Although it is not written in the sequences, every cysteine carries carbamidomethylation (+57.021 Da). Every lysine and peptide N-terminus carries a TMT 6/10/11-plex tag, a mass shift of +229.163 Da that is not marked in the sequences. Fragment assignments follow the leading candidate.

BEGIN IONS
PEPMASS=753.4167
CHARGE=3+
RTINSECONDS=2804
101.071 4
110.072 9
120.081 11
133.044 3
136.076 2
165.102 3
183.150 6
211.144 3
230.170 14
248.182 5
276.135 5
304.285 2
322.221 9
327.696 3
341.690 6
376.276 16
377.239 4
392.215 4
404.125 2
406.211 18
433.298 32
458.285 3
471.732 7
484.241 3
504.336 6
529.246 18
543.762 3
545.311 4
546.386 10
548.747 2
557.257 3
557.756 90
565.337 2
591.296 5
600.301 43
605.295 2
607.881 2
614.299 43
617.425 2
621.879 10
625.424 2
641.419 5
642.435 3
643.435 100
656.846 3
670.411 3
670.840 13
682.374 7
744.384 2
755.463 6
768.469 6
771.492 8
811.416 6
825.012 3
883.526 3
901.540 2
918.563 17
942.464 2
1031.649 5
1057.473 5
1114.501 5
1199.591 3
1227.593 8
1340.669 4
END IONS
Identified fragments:
- immonium Q, 101.071
- immonium H, 110.072
- immonium F, 120.081
- int(PI-CO), 183.150
- int(PI), 211.144
- tag ion, 230.170
- int(FQ), 276.135
- y4 2+, 322.221
- b4 2+, 341.690
- y1, 376.276
- b5 2+, 406.211
- y2, 433.298
- b2, 458.285
- b6 2+, 471.732
- b7 2+, 529.246
- b3, 545.311
- y3, 546.386
- b8-H2O 2+, 548.747
- b8 2+, 557.756
- b9-H2O 2+, 605.295
- b9 2+, 614.299
- y4-H2O, 625.424
- y4, 643.435
- b10 2+, 670.840
- b4, 682.374
- b11 2+, 744.384
- y5, 771.492
- b5, 811.416
- y6-NH3, 901.540
- y6, 918.563
- b6, 942.464
- y7, 1031.649
- b7, 1057.473
- b8, 1114.501
- a9, 1199.591
- b9, 1227.593
- b10, 1340.669
Shortlist: {"EVSHEMDGLIFQPIGK": "firm, 99%"}
PTMs: only the fixed ones
Elemental formula: C96[13C]8H166N22[15N]2O29S
Monoisotopic mass: 2257.2182 Da
Bonds covered: 14 of 15
Protein match: mRNA-capping enzyme (Rngtt, A6IIL7)
Location: 432-447
Taxon: Rattus norvegicus
Observed mass: 2257.228 Da

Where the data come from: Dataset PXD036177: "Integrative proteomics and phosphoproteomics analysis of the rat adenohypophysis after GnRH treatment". The sample analysed here came from Rattus norvegicus. Sample conditions: material: adenohypophysis; multiplexed conditions: negative control and GnRH (gonadorelin) treated. The sample was digested using trypsin. MS2 spectra: HCD, acquired on Q Exactive HF.